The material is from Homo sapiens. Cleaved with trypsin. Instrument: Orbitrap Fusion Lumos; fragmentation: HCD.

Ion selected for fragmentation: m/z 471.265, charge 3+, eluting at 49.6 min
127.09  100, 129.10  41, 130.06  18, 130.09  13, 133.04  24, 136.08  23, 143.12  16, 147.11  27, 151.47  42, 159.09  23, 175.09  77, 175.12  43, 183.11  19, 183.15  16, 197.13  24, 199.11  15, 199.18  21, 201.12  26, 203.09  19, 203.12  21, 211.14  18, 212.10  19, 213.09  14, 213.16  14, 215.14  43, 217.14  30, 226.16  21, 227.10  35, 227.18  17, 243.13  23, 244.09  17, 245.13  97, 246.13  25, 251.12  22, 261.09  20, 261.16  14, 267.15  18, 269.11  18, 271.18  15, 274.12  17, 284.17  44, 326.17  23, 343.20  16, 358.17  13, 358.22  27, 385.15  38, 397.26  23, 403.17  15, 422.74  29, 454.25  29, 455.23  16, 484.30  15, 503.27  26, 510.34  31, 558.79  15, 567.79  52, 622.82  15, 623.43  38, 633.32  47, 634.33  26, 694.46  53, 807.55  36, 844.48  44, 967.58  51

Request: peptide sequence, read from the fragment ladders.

Precursor m/z 471.265 at 3+ works out to 1410.773 Da neutral mass.

y ladder, starting at 19.018 for water plus a proton, read from the C-terminus:
y1 147.11: +128.09 = K
y2 284.17: +137.06 = H
y3 397.26: +113.09 = L/I
y4 510.34: +113.08 = L/I
y5 623.43: +113.09 = L/I
y6 694.46: +71.03 = A
y7 807.55: +113.09 = L/I
y8 967.58: +160.03 = C(+57.02)
Whole peptide (MH+) minus the last y ion: 444.20 = an open gap

These steps get as far as [444.20]C(+57.02)LALLLHK, leaving the gaps open. Mass does not tell L from I, so L stands for either.

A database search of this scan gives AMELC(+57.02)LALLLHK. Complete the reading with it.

444.20 = AMEL (calculated 444.204)
Total: 1410.773 Da calculated, 1410.773 Da from the precursor.

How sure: 99%
Interpreted peaks: {"y1-H2O": 129.10, "y1-NH3": 130.09, "immonium C(cam)": 133.04, "y1": 147.11, "a2": 175.09, "b2": 203.09, "y2": 284.17, "int. ELC(+57.02)-H2O": 385.15, "y3": 397.26, "int. ELC(+57.02)": 403.17, "y8²⁺": 484.30, "y4": 510.34, "y5": 623.43, "y6": 694.46, "y7": 807.55, "y8": 967.58}